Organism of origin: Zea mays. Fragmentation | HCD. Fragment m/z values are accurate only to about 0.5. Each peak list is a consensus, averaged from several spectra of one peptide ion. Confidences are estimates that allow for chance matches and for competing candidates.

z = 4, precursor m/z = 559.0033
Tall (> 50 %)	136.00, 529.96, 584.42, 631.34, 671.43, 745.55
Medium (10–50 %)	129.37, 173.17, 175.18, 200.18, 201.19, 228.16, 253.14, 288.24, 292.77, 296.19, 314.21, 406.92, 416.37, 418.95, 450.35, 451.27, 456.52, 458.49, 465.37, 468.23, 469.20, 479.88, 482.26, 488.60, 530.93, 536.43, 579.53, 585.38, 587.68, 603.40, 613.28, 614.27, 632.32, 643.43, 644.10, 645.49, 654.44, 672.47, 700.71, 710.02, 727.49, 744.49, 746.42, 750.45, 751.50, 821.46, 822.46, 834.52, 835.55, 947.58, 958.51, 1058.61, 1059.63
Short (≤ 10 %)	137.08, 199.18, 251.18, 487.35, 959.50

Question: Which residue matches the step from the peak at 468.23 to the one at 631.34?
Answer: They sit 163.11 apart, and that matches tyrosine (Y) (residue mass 163.06).

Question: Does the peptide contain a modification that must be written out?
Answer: No, none.

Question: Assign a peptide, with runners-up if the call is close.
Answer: HDSQYLAESMLHAHMSYGR
Match confidence: very strong

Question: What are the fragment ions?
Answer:
175.18 → y1
482.26 → y4
750.45 → y6
821.46 → y7
958.51 → y8
479.88 → y8^2
536.43 → y9^2
645.49 → y11^2
710.02 → y12^2
745.55 → y13^2
947.58 → y16^2
253.14 → b2
468.23 → b4
631.34 → b5
744.49 → b6
451.27 → b4-NH3
613.28 → y5 or b5-H2O
136.00 → imm Y
469.20 → b4+i
632.32 → b5+i
751.50 → y6+i
822.46 → y7+i
959.50 → y8+i